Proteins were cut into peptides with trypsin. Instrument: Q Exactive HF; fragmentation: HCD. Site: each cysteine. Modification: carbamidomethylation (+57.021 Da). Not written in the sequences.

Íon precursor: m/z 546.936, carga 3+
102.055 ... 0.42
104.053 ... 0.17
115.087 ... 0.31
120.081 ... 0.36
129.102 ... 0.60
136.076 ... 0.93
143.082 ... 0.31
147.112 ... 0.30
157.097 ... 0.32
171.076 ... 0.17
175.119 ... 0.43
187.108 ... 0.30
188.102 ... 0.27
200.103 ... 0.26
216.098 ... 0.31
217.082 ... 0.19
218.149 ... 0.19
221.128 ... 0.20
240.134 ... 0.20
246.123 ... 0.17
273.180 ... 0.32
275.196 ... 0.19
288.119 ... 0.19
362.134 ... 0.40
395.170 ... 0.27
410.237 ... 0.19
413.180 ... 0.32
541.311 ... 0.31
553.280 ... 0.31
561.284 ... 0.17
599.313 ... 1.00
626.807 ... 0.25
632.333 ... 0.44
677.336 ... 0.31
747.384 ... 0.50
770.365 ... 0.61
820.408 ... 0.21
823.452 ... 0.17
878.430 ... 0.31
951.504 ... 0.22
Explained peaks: -
Sequence: no confident match